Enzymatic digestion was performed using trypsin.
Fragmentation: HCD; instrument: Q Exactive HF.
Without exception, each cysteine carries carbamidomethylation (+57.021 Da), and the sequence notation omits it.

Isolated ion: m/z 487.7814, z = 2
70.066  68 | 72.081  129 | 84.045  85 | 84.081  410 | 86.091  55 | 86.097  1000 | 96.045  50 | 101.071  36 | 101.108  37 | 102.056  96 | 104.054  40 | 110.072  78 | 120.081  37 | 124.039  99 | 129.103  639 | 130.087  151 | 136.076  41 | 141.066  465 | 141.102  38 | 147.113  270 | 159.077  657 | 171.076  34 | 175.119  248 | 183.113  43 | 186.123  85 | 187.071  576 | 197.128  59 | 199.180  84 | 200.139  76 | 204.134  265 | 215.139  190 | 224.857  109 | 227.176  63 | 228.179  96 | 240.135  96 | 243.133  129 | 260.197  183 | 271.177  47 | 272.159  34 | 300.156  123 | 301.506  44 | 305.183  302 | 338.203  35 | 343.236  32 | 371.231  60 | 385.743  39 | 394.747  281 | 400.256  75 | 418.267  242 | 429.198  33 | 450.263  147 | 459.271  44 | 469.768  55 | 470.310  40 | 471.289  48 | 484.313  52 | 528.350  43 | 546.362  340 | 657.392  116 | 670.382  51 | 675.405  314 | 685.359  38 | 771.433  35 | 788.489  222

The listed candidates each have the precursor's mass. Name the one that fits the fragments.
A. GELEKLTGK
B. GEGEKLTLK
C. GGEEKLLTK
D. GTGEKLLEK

The answer is A. The counts of b and y ions that match are 15 for A, 6 for B, 2 for C and 3 for D.

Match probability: 99%
Annotated peaks: y1 147.11 | y2 204.13 | y3 305.18 | y4 418.27 | y5 546.36 | y6 675.41 | y6^2 338.20 | y7 788.49 | y7^2 394.75 | y8^2 459.27 | b2 187.07 | b3 300.16 | b4 429.20 | b6 670.38 | b7 771.43 | y1-H2O 129.10 | y1-NH3 130.09 | y2-H2O 186.12 | y4-H2O 400.26 | y5-H2O 528.35 | y6-H2O 657.39 | y7-H2O^2 385.74 | y8-H2O^2 450.26 | a2 159.08 | a3 272.16 | int. LT-H2O 197.13 | int. LT 215.14 | int. EL 243.13 | int. KLT 343.24 | int. LEK 371.23 | int. LEKL 484.31 | imm E-H2O 84.05 | imm K-NH3 84.08 | imm L/I 86.10 | imm K 101.11 | imm E 102.06